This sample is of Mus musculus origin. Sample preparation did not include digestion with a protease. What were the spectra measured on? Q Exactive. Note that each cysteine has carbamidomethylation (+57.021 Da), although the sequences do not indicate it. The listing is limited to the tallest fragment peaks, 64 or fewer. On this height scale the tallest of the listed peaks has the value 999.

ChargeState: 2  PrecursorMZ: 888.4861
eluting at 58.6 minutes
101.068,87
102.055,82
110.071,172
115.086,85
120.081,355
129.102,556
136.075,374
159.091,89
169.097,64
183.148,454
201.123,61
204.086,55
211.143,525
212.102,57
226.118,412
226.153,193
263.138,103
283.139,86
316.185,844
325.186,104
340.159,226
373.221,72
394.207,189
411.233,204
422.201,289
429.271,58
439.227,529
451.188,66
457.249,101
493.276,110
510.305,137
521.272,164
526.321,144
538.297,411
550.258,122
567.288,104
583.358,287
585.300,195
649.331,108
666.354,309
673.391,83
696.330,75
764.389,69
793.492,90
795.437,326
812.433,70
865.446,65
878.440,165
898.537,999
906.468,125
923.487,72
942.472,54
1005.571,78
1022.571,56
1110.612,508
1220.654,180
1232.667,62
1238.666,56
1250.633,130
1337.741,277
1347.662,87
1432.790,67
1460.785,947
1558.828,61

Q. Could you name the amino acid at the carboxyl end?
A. Serine (S).

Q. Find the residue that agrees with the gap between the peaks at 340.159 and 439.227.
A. The residue mass of valine (V) is 99.068, which matches the gap of 99.068.

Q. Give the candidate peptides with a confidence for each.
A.
- GGPQVVQPDPKFPIPIS (very strong, 99%)

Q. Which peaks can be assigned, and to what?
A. 120.081 -> imm. F, 183.148 -> internal-PI-CO, 201.123 -> y2-H2O, 211.143 -> internal-PI, 212.102 -> b3, 226.118 -> internal-PQ, 226.153 -> internal-PK, 283.139 -> internal-GPQ, 316.185 -> y3, 325.186 -> internal-PQV, 340.159 -> b4, 373.221 -> internal-PKF, 411.233 -> a5, 422.201 -> b5-NH3, 429.271 -> y4, 439.227 -> b5, 510.305 -> a6, 521.272 -> b6-NH3, 526.321 -> y5, 538.297 -> b6, 583.358 -> internal-PKFPI, 585.300 -> internal-PDPKF, 649.331 -> b7-NH3, 666.354 -> b7, 673.391 -> y6, 878.440 -> b9, 898.537 -> y8, 1110.612 -> y10, 1220.654 -> y11-H2O, 1238.666 -> y11, 1250.633 -> b12, 1337.741 -> y12, 1432.790 -> a14, 1460.785 -> b14

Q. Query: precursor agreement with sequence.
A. Calculated m/z: 888.4882; error: -2.3 ppm.

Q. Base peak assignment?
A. At m/z 898.537: y8, corresponding to the last 8 residues (PKFPIPIS), charge 1+.

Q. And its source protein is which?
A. Amine oxidase (Aoc1l3, Q6WIZ7), residues 352 to 368.